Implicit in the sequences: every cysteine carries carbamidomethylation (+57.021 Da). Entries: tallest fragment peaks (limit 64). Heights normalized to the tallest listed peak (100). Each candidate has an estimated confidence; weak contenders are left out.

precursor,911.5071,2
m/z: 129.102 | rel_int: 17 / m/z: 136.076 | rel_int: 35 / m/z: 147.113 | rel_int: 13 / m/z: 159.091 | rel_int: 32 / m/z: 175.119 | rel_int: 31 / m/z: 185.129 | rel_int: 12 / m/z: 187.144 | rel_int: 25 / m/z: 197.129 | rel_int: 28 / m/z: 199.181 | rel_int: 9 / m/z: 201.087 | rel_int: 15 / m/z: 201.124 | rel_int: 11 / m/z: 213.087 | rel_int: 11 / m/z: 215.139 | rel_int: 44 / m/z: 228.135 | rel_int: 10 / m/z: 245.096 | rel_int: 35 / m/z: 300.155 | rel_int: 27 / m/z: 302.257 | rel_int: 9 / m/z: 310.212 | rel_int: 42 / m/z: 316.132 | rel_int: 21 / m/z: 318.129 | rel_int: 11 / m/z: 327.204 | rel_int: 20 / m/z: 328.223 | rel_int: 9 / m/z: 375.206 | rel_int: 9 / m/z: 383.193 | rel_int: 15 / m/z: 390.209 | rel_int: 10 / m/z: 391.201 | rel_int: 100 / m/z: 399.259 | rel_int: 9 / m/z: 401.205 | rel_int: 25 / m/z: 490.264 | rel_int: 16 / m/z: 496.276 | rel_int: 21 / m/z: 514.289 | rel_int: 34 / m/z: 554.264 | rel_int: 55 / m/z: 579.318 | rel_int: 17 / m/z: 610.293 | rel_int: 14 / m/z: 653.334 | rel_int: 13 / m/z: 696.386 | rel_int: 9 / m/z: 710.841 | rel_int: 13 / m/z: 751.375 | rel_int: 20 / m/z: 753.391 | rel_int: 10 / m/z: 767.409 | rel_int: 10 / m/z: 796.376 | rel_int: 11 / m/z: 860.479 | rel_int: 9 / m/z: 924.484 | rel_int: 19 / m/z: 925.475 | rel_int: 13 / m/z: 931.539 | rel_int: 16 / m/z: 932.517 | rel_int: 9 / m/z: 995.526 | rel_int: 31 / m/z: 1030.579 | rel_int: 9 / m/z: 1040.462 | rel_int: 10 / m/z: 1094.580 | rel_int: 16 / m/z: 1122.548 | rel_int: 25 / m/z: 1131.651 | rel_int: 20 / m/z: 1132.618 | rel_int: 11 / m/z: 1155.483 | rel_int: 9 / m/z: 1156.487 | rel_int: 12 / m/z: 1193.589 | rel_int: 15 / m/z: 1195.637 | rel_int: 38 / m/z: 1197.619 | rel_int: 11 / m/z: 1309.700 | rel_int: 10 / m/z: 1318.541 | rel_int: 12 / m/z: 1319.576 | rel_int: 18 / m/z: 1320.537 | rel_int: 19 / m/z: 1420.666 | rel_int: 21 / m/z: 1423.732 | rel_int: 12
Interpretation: ITLADITVASALVYPM(ox)K
Estimated probability: 99%
Calculated mass: 1820.9958 Da
Precursor mass error: +2.1 ppm
Protein match: Eukaryotic elongation factor-1 B gamma (EEF1Bgamma, D7G6C4)
Residues: 155-171
Protein's organism: Ectocarpus siliculosus
Order taken from the database: I1-T2, S10-L12, P15-M16
What each peak is:
ion	m/z
y1-H2O	129.102
Y immonium	136.076
y1	147.113
internal LA	185.129
a2	187.144
b2-H2O	197.129
internal TV	201.124
b2	215.139
internal PM(ox)	245.096
internal LAD	300.155
b3-H2O	310.212
y3-CH4SO	327.204
b3	328.223
y3	391.201
b4	399.259
internal TLAD	401.205
y4-CH4SO	490.264
b5-H2O	496.276
b5	514.289
y4	554.264
y5	653.334
y8	924.484
y9	995.526
y10	1094.580
y11	1195.637

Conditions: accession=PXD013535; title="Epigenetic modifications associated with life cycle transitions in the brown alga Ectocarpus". The sample was obtained from Ectocarpus siliculosus. Sample conditions: strain: Ec32; material: histones from isolated nuclei; extract: acid-extracted histones, SDS-PAGE gel band, protease digest. The peptides result from digestion with trypsin. Data were collected with HCD fragmentation on Q Exactive HF-X.